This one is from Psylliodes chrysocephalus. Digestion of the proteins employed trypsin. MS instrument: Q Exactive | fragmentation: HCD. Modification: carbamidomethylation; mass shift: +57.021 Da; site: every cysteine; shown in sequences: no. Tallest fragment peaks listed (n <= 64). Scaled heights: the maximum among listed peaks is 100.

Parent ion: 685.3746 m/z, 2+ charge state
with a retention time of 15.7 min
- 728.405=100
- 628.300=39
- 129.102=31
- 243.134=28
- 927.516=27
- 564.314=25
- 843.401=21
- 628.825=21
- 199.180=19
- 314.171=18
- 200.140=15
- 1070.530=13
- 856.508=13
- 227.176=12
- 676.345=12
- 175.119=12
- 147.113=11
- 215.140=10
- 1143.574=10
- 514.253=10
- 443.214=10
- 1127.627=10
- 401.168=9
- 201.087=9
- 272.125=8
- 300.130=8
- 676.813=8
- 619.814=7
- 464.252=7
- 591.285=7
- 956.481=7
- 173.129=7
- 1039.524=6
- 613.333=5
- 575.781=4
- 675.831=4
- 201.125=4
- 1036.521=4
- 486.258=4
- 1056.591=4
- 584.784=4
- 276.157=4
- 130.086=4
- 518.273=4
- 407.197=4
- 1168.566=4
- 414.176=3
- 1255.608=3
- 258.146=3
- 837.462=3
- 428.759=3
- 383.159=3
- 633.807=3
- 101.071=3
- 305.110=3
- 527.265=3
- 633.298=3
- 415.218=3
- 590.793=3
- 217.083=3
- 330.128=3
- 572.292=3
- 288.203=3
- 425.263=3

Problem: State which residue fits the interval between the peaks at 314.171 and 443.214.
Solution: A residue mass of 129.043, that of glutamate (E), matches the observed gap of 129.043.

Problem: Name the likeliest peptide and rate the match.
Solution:
1) IEAEAKPITNQR | 0.99

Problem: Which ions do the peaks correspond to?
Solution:
728.41	y6
243.13	b2
564.31	y10^2
628.83	y11^2
314.17	b3
200.14	AK internal
856.51	y7
175.12	y1
215.14	a2
514.25	b5
443.21	b4
1127.63	y10
401.17	EAEA internal
201.09	EA internal
272.13	AEA internal
613.33	y5-H2O
486.26	a5
1056.59	y9
518.27	y4
428.76	y7^2
101.07	Q immonium
415.22	a4
330.13	EAE internal

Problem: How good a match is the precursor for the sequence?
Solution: Calc. m/z 685.3753, error -1.1 ppm.